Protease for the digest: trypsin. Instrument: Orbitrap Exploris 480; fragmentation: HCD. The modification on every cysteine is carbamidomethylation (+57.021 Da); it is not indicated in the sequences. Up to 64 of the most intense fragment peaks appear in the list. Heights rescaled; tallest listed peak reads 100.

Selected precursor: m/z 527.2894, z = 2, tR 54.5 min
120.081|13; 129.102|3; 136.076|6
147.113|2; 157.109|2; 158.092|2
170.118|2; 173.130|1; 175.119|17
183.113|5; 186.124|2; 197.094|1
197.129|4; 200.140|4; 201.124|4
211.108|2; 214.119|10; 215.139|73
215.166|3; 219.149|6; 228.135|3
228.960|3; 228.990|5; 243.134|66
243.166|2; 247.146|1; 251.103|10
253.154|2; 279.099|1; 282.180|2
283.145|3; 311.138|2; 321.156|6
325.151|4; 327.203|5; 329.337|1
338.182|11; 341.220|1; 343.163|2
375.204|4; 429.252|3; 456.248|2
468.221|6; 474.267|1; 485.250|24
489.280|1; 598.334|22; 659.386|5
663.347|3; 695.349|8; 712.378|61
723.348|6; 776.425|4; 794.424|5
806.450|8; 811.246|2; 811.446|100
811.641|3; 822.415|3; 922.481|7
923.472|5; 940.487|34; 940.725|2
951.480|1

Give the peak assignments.
175.119	y1
338.182	y2
485.250	y3
598.334	y4
712.378	y5
811.446	y6
940.487	y7
243.134	b2
456.248	b4
157.109	y1-18
158.092	y1-17
321.156	y2-17
468.221	y3-17
695.349	y5-17
794.424	y6-17
922.481	y7-18
215.139	a2
186.124	int VN-28
200.140	int NL-28
214.119	int VN
228.135	int NL
283.145	int FY-28
311.138	int FY
325.151	int EVN-18
327.203	int VNL
343.163	int EVN
375.204	int NLF
120.081	immonium F
136.076	immonium Y

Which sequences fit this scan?
IEVNLFYR, near certain, 99%

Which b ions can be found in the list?
b2 and b4.

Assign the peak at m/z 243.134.
The signal at m/z 243.134 is annotated b2: the first 2 residues (IE), charge 1+.

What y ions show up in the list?
y1, y2, y3, y4, y5, y6 and y7.

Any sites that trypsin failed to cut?
None.